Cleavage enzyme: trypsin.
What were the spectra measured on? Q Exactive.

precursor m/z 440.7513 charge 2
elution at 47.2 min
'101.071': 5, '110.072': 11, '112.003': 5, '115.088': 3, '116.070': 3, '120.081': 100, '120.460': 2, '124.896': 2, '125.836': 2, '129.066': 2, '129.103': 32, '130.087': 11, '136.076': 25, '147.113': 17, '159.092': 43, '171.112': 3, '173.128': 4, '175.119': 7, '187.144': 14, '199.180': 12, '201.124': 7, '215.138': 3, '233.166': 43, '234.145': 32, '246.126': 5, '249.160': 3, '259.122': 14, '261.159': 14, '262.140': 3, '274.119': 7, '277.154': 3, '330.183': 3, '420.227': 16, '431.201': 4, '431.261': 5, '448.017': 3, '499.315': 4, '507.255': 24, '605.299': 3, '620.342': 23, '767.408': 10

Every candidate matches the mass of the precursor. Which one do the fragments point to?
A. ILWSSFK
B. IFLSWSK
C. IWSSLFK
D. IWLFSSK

The answer is B. Compare the matched b and y ions: 2 for A, 7 for B, 2 for C and 3 for D.

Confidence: very high, 99%
Fragment matches: F immonium at 120.081, y1-H2O at 129.103, y1-NH3 at 130.087, y1 at 147.113, W immonium at 159.092, internal-LS-CO at 173.128, internal-LS at 201.124, a2 at 233.166, y2 at 234.145, internal-SW-CO at 246.126, b2 at 261.159, internal-SW at 274.119, y3 at 420.227, y4 at 507.255, y5 at 620.342, y6 at 767.408